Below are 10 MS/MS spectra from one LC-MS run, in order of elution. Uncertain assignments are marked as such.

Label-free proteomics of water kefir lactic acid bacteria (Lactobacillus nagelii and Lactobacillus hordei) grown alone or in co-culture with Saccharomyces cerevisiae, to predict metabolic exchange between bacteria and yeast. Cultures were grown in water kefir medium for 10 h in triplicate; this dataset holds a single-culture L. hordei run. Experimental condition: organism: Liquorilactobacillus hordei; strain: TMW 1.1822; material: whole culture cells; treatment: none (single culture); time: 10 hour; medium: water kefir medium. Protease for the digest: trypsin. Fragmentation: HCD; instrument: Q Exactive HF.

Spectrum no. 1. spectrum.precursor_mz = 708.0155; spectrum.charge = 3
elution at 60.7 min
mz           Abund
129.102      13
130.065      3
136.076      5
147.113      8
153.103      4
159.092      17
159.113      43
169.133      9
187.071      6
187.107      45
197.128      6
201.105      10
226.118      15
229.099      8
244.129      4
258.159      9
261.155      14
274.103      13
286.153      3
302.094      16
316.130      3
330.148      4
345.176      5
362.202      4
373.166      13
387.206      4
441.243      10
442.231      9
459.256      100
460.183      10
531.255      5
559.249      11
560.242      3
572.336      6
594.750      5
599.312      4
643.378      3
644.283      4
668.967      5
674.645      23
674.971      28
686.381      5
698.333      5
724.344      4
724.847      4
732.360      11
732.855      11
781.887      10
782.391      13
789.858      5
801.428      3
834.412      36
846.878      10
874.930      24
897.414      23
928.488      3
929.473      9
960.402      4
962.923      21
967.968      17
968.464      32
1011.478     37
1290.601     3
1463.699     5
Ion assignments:
- y1, 147.113
- y2, 261.155
- y3, 362.202
- y4, 459.256
- y5, 572.336
- y6, 686.381
- y8, 928.488
- y12, 1463.699
- y12^2+, 732.360
- y13^2+, 781.887
- y14^2+, 874.930
- y16^2+, 967.968
- y17^2+, 1011.478
- b2, 187.107
- b3, 244.129
- b4, 373.166
- b5, 559.249
- y1-H2O, 129.102
- y3-NH3, 345.176
- y4-H2O, 441.243
- y4-NH3, 442.231
- b3-H2O, 226.118
- a2, 159.113
- a5, 531.255
- internal GE, 187.071
- internal WV-CO, 258.159
- internal SGE, 274.103
- internal WV, 286.153
- internal EW, 316.130
- internal SGEW, 460.183
- immonium Y, 136.076
- immonium W, 159.092
- y12^2+ 13C, 732.855
- y13^2+ 13C, 782.391
- y16^2+ 13C, 968.464
What it could be: {"VSGEWVDEYKQNNIPTNK selected as M+1": "99%"}
Modified residues: none; Explained intensity: 67%; Source protein: Peptide ABC transporter permease (BSQ49_01070, A0A3S6QMB8); Protein positions: 101-118

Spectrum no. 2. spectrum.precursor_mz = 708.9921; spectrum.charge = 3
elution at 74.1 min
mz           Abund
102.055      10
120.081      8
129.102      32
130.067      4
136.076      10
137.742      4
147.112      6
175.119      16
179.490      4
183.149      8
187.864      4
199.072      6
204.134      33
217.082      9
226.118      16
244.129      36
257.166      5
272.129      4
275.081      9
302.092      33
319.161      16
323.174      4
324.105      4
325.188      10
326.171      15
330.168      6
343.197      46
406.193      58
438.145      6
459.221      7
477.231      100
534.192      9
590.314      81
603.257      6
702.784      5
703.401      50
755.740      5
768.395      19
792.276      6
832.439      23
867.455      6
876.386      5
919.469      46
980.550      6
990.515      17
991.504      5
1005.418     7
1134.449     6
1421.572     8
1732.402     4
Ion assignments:
- y1, 147.112
- y2, 204.134
- y3, 319.161
- y4, 406.193
- y5, 477.231
- y6, 590.314
- y7, 703.401
- y8, 832.439
- y9, 919.469
- y10, 990.515
- b2, 244.129
- b3, 343.197
- b8, 876.386
- b9, 1005.418
- b10, 1134.449
- b11^2+, 603.257
- b13, 1421.572
- y1-H2O, 129.102
- y5-H2O, 459.221
- b2-H2O, 226.118
- b3-H2O, 325.188
- b3-NH3, 326.171
- b13-NH3^2+, 702.784
- internal SE-H2O, 199.072
- internal SE, 217.082
- internal SEL, 330.168
- immonium E, 102.055
What it could be: {"DKVPSM(ox)SDEEASELLASDGK selected as M+1": "99%"}
Modified residues: oxidation on M6; Explained intensity: 78%; Source protein: Arsenate reductase (BSQ49_06990, A0A3Q8CDH4); Protein positions: 71-90

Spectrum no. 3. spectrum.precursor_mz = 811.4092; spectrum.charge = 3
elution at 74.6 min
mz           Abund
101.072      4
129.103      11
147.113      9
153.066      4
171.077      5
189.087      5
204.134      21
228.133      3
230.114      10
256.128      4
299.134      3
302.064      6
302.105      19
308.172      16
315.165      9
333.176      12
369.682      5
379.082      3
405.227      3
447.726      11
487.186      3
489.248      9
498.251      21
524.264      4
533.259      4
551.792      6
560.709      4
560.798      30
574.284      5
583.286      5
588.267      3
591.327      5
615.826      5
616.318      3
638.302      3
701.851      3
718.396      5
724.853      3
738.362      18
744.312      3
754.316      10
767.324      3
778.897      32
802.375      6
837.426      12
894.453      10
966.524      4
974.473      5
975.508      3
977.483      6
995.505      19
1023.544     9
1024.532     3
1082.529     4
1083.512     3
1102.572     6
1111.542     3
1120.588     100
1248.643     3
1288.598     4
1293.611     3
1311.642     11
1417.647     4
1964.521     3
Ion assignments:
- y1, 147.113
- y6, 718.396
- y8, 966.524
- y9, 1023.544
- y10, 1120.588
- y10^2+, 560.798
- y11, 1248.643
- b3, 308.172
- b4, 405.227
- b6, 591.327
- b7, 738.362
- b7^2+, 369.682
- b8, 837.426
- b9, 894.453
- b9^2+, 447.726
- b10, 995.505
- b10^2+, 498.251
- b11, 1082.529
- b13, 1311.642
- y1-H2O, 129.103
- y10-H2O, 1102.572
- y10-H2O^2+, 551.792
- y11-H2O^2+, 615.826
- y11-NH3^2+, 616.318
- b10-H2O, 977.483
- b10-H2O^2+, 489.248
- b12-H2O^2+, 583.286
- b13-H2O, 1293.611
- b15-NH3^2+, 724.853
- internal TS-H2O, 171.077
- internal TS, 189.087
- internal TQ, 230.114
- internal PGT, 256.128
- immonium Q, 101.072
What it could be: {"AVHPSVM(ox)VGTSTQPGTFTEEIVK selected as M+1": "99%"}
Modified residues: oxidation on M7; Explained intensity: 66%; Source protein: Malolactic enzyme (BSQ49_00010, A0A3S6QLT8); Protein positions: 366-388

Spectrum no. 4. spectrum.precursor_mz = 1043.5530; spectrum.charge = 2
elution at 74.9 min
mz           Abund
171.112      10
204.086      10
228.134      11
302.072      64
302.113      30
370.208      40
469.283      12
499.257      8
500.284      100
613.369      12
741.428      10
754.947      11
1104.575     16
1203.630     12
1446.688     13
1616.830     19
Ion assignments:
- y4, 500.284
- y5, 613.369
- y6, 741.428
- y9, 1104.575
- y10, 1203.630
- y14, 1616.830
- b2, 171.112
- b4, 370.208
- b5, 469.283
- internal QV, 228.134
What it could be: {"VAAQVGIDQVYAEQLPQQK selected as M+1": "90%"}
Modified residues: none; Explained intensity: 64%; Source protein: Cd(2+)-exporting ATPase (BSQ50_11965, A0A3Q8CE83); Protein positions: 451-469

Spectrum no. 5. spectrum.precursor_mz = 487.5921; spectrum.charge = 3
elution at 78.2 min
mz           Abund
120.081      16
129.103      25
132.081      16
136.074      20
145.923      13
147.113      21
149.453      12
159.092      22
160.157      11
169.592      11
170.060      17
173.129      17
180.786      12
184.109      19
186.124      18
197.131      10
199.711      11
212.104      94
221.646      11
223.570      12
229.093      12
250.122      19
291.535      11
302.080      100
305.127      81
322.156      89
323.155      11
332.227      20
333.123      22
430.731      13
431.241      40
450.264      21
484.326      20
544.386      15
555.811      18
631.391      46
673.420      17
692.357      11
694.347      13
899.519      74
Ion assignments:
- y1, 147.113
- y3, 332.227
- y5, 544.386
- y6, 673.420
- y8, 899.519
- y8^2+, 450.264
- y10^2+, 555.811
- y1-H2O, 129.103
- a2, 322.156
- immonium Y, 136.074
- immonium W, 159.092
What it could be: {"WYPNPEELVGKK selected as M+1": "99%"}
Modified residues: none; Explained intensity: 33%; Source protein: Methionine--tRNA ligase (metG, A0A3Q8C8S7); Protein positions: 625-636

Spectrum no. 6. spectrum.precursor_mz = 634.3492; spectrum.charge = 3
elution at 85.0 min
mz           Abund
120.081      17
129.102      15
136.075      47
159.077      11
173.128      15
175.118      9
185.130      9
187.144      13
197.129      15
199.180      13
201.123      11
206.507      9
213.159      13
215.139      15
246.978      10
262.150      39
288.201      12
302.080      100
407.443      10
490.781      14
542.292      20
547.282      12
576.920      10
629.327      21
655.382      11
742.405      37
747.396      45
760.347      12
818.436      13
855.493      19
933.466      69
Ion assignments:
- y1, 175.118
- y2, 262.150
- y5, 547.282
- y7, 747.396
- y8, 818.436
- y9, 933.466
- b2, 201.123
- b6, 629.327
- b7, 742.405
- b8, 855.493
- a2, 173.128
- internal AI, 185.130
What it could be: {"TVKDNAILLN(deam)AISGLDSR": "90%"}
Modified residues: deamidation on N10; Mass error: -0.4 ppm; Explained intensity: 45%; Source protein: Glutamyl-tRNA(Gln) amidotransferase subunit A (gatA, A0A3Q8C8M1); Protein positions: 217-234

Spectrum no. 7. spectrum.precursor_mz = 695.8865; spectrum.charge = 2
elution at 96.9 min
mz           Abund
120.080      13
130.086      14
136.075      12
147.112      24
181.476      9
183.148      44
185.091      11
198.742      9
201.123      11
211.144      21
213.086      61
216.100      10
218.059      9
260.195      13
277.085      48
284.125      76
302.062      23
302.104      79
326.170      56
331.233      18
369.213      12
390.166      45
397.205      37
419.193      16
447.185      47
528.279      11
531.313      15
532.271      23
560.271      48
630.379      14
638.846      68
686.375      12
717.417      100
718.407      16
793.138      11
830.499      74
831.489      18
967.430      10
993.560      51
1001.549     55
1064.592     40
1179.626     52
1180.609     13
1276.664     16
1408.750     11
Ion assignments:
- y1, 147.112
- y2, 260.195
- y3, 331.233
- y5, 531.313
- y6, 630.379
- y7, 717.417
- y8, 830.499
- y9, 993.560
- y10, 1064.592
- y11, 1179.626
- y12, 1276.664
- y12^2+, 638.846
- b2, 211.144
- b3, 326.170
- b4, 397.205
- b5, 560.271
- y1-NH3, 130.086
- a2, 183.148
- a4, 369.213
- a5, 532.271
- parent-H2O^2+, 686.375
- internal PD-CO, 185.091
- internal IS, 201.123
- internal PD, 213.086
- internal PDA, 284.125
- internal PDAY, 447.185
- immonium Y, 136.075
What it could be: {"LPDAYISVAEALK selected as M+1": "99%"}
Modified residues: none; Explained intensity: 70%; Source protein: CTP synthase (pyrG, A0A3S6QNI2); Protein positions: 302-314

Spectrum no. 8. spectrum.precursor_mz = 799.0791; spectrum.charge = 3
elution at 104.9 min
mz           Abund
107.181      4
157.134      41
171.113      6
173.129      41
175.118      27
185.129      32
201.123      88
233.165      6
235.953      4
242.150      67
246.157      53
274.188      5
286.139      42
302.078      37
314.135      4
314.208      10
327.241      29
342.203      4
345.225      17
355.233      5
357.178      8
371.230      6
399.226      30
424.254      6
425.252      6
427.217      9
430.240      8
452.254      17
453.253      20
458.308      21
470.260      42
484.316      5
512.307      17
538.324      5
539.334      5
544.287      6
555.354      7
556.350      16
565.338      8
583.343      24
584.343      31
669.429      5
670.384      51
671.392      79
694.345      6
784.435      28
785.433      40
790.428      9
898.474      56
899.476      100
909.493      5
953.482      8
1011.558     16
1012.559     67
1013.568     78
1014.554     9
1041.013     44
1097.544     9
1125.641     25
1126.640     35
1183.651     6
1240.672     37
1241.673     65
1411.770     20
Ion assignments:
- y1, 175.118
- y4, 430.240
- y5, 544.287
- y7, 790.428
- y8, 953.482
- y18^2+, 1041.013
- y18^3+, 694.345
- y19^2+, 1097.544
- b2, 201.123
- b3, 314.208
- a2, 173.129
What it could be: {"TVIPSELLDDETKYFVNPTGR selected as M+1": "80%", "something else": "20%"}

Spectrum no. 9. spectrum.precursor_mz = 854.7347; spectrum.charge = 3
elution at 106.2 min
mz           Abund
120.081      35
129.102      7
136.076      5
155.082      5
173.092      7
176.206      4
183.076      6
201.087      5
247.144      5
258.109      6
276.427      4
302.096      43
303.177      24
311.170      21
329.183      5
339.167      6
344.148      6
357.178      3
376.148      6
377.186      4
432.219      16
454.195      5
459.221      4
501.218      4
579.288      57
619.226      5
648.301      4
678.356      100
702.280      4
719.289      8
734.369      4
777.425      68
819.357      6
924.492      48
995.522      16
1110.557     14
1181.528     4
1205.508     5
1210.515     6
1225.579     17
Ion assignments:
- y2, 303.177
- y3, 432.219
- y4, 579.288
- y5, 678.356
- y6, 777.425
- y7, 924.492
- y8, 995.522
- y9, 1110.557
- y10, 1225.579
- b2, 201.087
- b3, 258.109
- b4, 357.178
- b15^2+, 819.357
- b2-H2O, 183.076
- b4-H2O, 339.167
- b5-H2O, 454.195
- b7-H2O, 702.280
- b11-H2O, 1205.508
- a2, 173.092
- a4, 329.183
- internal FV, 247.144
- internal DDA, 302.096
- internal LDD, 344.148
- internal PDY, 376.148
- internal M(ox)TK, 377.186
- internal PDYLDD, 719.289
- immonium F, 120.081
- immonium Y, 136.076
What it could be: {"EAGVDM(ox)TKPDYLDDAFVVFEQR selected as M+1": "99%"}
Modified residues: oxidation on M6; Explained intensity: 88%; Source protein: Oligopeptidase F (BSQ49_03275, A0A3Q8C8Z4); Protein positions: 569-590

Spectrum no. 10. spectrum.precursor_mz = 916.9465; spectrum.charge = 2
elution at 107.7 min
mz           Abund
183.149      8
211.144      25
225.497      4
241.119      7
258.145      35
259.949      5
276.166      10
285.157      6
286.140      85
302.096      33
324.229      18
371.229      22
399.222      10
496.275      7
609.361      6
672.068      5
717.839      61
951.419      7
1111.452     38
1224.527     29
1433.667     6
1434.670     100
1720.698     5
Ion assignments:
- y2, 276.166
- y8, 951.419
- y9, 1111.452
- y10, 1224.527
- y12, 1434.670
- y12^2+, 717.839
- b3, 286.140
- b4, 399.222
- b5, 496.275
- b6, 609.361
- a3, 258.145
- a4, 371.229
- internal LP-CO, 183.149
- internal LP, 211.144
- internal LLP, 324.229
What it could be: {"N(deam)GLLPIIC(cam)C(cam)GESLETR": "85%", "something else": "15%"}
Modified residues: deamidation on N1, carbamidomethylation on C8 and carbamidomethylation on C9; Mass error: -1.3 ppm; Explained intensity: 87%; Source protein: Triosephosphate isomerase (tpiA, A0A3S6QSM0); Protein positions: 119-134